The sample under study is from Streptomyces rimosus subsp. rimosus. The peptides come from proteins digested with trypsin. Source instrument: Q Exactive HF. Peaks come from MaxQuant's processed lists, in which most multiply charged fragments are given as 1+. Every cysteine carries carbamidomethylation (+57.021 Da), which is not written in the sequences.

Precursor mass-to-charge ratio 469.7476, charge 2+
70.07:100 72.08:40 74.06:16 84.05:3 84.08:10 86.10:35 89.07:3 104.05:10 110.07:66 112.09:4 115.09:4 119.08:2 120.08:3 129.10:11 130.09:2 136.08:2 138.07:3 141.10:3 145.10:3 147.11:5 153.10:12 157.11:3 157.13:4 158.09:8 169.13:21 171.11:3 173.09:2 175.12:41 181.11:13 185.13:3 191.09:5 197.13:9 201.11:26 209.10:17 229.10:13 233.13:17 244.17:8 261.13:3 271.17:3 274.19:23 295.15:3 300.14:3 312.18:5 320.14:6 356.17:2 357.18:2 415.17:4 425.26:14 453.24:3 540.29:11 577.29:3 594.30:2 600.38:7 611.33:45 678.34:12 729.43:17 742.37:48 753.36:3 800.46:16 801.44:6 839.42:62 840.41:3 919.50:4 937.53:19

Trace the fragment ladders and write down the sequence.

The precursor appears at m/z 469.7476 with charge 2+; its neutral mass is 937.481 Da.

y ions: C-terminus first, starting mass water plus a proton (19.018):
y1 175.12: +156.10 = R
y2 312.18: +137.06 = H
y3 425.26: +113.08 = L/I
y4 540.29: +115.03 = D
y5 611.33: +71.04 = A
y6 742.37: +131.04 = M
y7 839.42: +97.05 = P
Last y -> MH+ (whole peptide): 99.07 = V

The matched sequence, VPMADIHR, has a theoretical mass of 937.480 Da. Caveat: nothing in these steps tells L from I.

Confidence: near certain, 99%
Matched peaks:
ion	m/z
imm. P	70.07
imm. H	110.07
y7	839.42
y6	742.37
y5	611.33
y1	175.12
imm. V	72.08
imm. L/I	86.10
internal PM-CO	201.11
a2	169.13
y3	425.26
internal PM	229.10
y4	540.29
imm. M	104.05
b2	197.13
y1-NH3	158.09
y2	312.18
internal PMAD	415.17
imm. R-NH3	112.09
internal PMA	300.14
y2-NH3	295.15
y1-H2O	157.11
y5-NH3	594.30